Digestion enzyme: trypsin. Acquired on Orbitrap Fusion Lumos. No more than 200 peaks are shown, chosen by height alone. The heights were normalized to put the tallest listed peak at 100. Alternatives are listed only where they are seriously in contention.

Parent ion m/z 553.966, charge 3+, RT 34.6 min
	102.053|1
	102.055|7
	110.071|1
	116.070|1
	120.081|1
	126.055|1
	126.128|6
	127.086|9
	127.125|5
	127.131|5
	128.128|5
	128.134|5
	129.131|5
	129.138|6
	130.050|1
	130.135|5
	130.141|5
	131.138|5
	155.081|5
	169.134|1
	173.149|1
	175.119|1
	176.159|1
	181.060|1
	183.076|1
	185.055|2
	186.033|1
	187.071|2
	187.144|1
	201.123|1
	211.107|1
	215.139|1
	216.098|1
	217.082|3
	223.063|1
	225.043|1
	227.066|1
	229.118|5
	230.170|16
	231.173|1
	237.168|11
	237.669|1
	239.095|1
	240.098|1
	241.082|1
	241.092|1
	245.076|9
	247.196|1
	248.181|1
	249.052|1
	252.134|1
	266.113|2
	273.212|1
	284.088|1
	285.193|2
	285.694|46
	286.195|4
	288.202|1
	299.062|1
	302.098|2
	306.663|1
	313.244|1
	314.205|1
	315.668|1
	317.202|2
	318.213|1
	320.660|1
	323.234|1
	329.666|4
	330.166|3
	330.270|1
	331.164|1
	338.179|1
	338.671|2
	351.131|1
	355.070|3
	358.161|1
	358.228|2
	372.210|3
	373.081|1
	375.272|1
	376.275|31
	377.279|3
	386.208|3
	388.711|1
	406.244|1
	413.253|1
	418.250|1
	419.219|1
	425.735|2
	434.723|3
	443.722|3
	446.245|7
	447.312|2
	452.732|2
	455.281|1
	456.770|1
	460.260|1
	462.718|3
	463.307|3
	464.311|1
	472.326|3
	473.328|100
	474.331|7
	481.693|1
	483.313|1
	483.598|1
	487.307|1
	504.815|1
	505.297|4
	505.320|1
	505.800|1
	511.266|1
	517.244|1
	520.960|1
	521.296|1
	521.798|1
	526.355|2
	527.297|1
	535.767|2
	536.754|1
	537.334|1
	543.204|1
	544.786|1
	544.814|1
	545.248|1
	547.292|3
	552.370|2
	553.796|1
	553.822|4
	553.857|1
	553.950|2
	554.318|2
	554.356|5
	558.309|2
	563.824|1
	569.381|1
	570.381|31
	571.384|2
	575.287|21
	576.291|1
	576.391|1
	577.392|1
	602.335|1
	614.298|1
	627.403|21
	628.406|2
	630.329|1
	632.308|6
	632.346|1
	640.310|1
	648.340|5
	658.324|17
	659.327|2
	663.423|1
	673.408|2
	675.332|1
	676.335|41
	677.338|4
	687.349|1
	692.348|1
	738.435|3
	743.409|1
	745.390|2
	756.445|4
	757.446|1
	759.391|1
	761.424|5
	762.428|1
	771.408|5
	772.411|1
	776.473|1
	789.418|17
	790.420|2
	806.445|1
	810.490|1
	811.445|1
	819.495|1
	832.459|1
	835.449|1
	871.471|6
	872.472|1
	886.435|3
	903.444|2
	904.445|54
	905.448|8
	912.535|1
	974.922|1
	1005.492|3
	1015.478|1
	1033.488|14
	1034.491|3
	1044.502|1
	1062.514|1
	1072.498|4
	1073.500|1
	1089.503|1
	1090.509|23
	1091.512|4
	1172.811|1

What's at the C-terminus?
Lysine, written K.

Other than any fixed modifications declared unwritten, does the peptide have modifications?
Yes, list a TMT 6/10/11-plex tag on the N-terminus and a TMT 6/10/11-plex tag on K11.

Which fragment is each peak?
376.275 y(1) +K(tmt), 473.328 y(2) +P, 237.168 y(2)(2+), 570.381 y(3) +P, 285.694 y(3)(2+), 627.403 y(4) +G, 314.205 y(4)(2+), 756.445 y(5) +E, 871.471 y(6) +D, 317.202 b(1) +(tmt)-S, 446.245 b(2) +E, 575.287 b(3) +E, 676.335 b(4) +T, 789.418 b(5) +L, 904.445 b(6) +D, 1033.488 b(7) +E, 1090.509 b(8) +G, 552.370 y(3)-H2O, 738.435 y(5)-H2O, 658.324 b(4)-H2O, 771.408 b(5)-H2O, 886.435 b(6)-H2O, 1015.478 b(7)-H2O, 1072.498 b(8)-H2O, 418.250 a(2), 547.292 a(3), 648.340 a(4), 761.424 a(5), 1005.492 a(7), 1062.514 a(8), 127.086 int GP-CO, 155.081 int GP, 187.071 int EG, 187.144 int TL-CO, 201.123 int LD-CO, 215.139 int TL, 217.082 int DE-CO, 227.066 int DE-H2O, 229.118 int LD, 245.076 int DE, 252.134 int GPP, 284.088 int DEG-H2O, 302.098 int DEG, 330.166 int TLD, 358.161 int LDE, 102.055 immonium E, 230.170 whole tag, 126.128 reporter, 127.125 reporter, 127.131 reporter, 128.128 reporter, 128.134 reporter, 129.131 reporter, 129.138 reporter, 130.135 reporter, 130.141 reporter, 131.138 reporter, 231.173 whole tag isotope, 237.669 y(2)(2+) isotope, 286.195 y(3)(2+) isotope, 377.279 y(1) isotope, 474.331 y(2) isotope, 571.384 y(3) isotope, 576.291 b(3) isotope, 628.406 y(4) isotope, 659.327 b(4)-H2O isotope, 677.338 b(4) isotope, 757.446 y(5) isotope, 762.428 a(5) isotope, 772.411 b(5)-H2O isotope, 790.420 b(5) isotope, 872.472 y(6) isotope, 905.448 b(6) isotope, 1034.491 b(7) isotope, 1073.500 b(8)-H2O isotope, 1091.512 b(8) isotope

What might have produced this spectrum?
(tmt)-SEETLDEGPPK(tmt) 99%

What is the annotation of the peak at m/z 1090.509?
The m/z 1090.509 peak is b(8), meaning the first 8 residues (SEETLDEG), charge 1+.

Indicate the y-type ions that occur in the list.
y1, y2, y3, y4, y5 and y6.